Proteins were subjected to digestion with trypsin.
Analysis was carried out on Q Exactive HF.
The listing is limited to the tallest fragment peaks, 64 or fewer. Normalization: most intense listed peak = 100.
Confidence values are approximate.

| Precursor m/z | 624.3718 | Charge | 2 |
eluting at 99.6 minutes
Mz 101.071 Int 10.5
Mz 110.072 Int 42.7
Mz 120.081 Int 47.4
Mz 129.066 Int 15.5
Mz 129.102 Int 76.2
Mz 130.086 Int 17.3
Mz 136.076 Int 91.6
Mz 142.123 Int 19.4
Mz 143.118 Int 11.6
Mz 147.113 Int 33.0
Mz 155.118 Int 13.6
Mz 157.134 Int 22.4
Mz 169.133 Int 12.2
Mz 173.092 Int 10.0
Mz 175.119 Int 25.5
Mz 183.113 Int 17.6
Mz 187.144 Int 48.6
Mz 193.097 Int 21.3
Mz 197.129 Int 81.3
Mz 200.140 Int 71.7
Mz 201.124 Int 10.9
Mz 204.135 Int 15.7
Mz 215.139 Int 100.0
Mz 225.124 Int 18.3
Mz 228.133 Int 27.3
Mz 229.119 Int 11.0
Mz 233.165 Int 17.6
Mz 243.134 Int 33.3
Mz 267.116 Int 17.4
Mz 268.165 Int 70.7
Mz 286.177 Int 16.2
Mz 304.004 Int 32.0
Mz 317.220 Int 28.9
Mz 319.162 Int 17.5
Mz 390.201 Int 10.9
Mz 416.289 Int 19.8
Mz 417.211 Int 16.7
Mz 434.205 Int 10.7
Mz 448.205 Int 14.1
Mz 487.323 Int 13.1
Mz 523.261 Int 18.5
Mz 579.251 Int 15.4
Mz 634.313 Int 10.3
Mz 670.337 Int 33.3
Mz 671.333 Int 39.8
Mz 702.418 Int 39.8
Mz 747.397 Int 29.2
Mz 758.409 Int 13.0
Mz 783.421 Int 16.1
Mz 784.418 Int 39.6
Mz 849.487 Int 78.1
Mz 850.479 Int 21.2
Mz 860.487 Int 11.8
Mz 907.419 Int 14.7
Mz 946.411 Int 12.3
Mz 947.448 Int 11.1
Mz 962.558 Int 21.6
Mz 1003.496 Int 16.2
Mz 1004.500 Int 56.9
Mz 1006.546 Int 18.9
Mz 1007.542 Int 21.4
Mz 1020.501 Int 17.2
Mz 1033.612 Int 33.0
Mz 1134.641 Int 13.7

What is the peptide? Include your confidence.
ITAIFSQAVGLK 0.99

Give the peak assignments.
147.11 -> y1 +K, 317.22 -> y3 +GL, 416.29 -> y4 +V, 487.32 -> y5 +A, 702.42 -> y7 +SQ, 849.49 -> y8 +F, 962.56 -> y9 +I, 1033.61 -> y10 +A, 1134.64 -> y11 +T, 215.14 -> b2 +IT, 286.18 -> b3 +A, 129.10 -> y1-H2O, 130.09 -> y1-NH3, 197.13 -> b2-H2O, 268.17 -> b3-H2O, 187.14 -> a2, 228.13 -> int(AVG), 434.21 -> int(FSQA), 101.07 -> immonium Q, 120.08 -> immonium F
Probably co-isolated: EIGYLFGQYR, charge 2, m/z 623.32; its peaks: 175.12 -> y1, 243.13 -> b2, 523.26 -> y4, 670.34 -> y5, 783.42 -> y6, 1003.50 -> y8